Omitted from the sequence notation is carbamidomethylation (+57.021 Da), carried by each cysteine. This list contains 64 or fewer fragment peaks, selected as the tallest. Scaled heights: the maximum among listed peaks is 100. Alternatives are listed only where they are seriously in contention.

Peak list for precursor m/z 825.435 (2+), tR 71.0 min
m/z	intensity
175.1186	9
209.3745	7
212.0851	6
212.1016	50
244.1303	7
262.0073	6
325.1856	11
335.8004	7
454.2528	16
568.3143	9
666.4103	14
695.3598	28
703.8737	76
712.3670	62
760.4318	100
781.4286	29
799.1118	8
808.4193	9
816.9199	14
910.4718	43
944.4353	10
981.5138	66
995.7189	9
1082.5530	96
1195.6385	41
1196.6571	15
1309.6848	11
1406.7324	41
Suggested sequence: KDPNLTAEDVIAHAR (prob. 99%)
Chemical formula: C70H116N22O24; Monoisotopic mass: 1648.8533 Da; Matched intensity: 70%; Protein match: Long-chain-fatty-acid--CoA ligase (AZI86_14930, A0A150WKD9); Position in protein: 504-518; Organism: Bdellovibrio bacteriovorus; Order not fixed by the main ion series: K1-D2, V10-I11, A12-A14
Annotated peaks:
mz,ion
1082.55,y10
703.87,y13^2+
981.51,y9
212.10,int(PN)
910.47,y8
1195.64,y11
1406.73,y13
781.43,y7
695.36,y13-NH3^2+
454.25,y4
666.41,y6
816.92,parent-NH3^2+
1309.68,y12
325.19,int(PNL)
568.31,b5
175.12,y1
244.13,b2

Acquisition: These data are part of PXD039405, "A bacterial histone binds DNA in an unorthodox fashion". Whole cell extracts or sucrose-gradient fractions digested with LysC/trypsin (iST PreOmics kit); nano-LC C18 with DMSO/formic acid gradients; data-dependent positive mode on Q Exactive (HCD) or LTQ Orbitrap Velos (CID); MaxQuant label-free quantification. Conditions of this sample: organism: Bdellovibrio bacteriovorus; material: cells; extract: whole cell extract; method: Q Exactive, HCD, 120 min gradient. Protease used: trypsin. Fragmentation technique: HCD.